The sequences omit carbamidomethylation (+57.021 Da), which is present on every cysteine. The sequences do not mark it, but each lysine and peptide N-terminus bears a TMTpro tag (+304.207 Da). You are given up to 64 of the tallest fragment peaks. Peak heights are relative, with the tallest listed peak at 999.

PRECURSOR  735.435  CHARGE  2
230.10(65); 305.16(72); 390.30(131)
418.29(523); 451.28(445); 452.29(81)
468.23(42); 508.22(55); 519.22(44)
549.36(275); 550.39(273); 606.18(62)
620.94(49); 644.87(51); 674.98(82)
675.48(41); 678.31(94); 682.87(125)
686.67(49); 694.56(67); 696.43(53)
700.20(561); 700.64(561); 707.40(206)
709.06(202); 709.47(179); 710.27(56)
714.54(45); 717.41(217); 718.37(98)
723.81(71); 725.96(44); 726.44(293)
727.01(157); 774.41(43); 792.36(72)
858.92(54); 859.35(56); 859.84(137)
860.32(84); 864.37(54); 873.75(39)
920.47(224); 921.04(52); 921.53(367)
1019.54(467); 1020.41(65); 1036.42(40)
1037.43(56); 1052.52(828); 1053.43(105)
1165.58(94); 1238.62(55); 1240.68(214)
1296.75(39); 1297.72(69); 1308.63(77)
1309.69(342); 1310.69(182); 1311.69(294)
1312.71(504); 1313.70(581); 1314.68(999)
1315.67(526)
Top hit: IMGEGQVK
Conf.: 99%
Alternative assignments: nothing close
Molecular formula: C52[13C]14H114N12[15N]4O18S | Bonds covered: 6 of 7 | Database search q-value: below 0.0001 | Source protein: PspA-associated domain-containing protein (KY5_2151c, A0A291Q624) | Taxon: Streptomyces formicae | Observed mass: 1468.855 Da | Stretches of unproven order: E4-G5
Annotation: 1052.52 y7 | 418.29 b1 | 1019.54 b7 | 451.28 y1 | 921.53 y6 | 726.44 precursor-H2O^2+ | 549.36 b2 | 550.39 y2 | 920.47 b6 | 717.41 b4-H2O | 707.40 a4 | 390.30 a1 | 1053.43 y7 M+1 | 718.37 b4-H2O M+1 | 678.31 y3 | 452.29 y1 M+1 | 792.36 b5 | 1020.41 b7 M+1 | 864.37 y5 | 774.41 b5-H2O

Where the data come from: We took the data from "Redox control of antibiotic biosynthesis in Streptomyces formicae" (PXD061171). Sample species: Streptomyces formicae. Sample conditions: material: whole-cell biomass; medium: SFM agar; time: 5 days growth. The sample was digested using trypsin. MS/MS on Orbitrap Eclipse, fragmentation by CID. Low-resolution MS/MS; allow 0.5 m/z on fragment masses.